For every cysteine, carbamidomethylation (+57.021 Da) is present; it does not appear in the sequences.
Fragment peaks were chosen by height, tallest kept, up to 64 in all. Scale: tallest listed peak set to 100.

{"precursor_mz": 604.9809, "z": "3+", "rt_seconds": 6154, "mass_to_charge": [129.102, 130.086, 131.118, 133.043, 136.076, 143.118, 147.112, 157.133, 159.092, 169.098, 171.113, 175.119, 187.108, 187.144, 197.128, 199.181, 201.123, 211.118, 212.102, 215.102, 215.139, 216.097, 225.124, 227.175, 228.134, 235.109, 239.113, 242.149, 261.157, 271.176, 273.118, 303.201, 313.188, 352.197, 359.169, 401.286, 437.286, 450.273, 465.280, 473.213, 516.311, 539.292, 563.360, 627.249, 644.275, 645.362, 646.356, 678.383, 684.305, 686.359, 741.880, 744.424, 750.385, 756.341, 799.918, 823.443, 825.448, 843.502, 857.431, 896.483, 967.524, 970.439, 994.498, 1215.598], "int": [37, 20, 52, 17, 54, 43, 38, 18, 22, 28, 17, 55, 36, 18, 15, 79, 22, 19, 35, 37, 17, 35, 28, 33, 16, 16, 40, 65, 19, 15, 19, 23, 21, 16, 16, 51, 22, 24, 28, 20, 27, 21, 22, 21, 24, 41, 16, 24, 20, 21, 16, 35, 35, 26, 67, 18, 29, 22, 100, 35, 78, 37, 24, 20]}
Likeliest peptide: VDVQRPCDVVEDILR [99%]
PTMs: only the fixed ones | Molecular formula: C76H129N23O26S | Theoretical neutral mass: 1811.9200 Da | Error: +0.5 ppm | Explained intensity: 30% | Bond coverage: 11 of 14 | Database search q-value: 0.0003 | Order not fixed by the main ion series: P6-D8
What each peak is: imm C(cam) 133.043, y1 175.119, a2 187.108, b2 215.102, y2-17 271.176, y3 401.286, y4 516.311, y5 645.362, y11(2+) 686.359, y6 744.424, y12(2+) 750.385, y13(2+) 799.918, y14(2+) 857.431, b8 970.439, y10 1215.598

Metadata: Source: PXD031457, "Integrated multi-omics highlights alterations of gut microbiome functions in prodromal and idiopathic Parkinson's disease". Experimental condition: organism: human gut metagenome; material: feces. Cleaved with trypsin. Run on Q Exactive HF.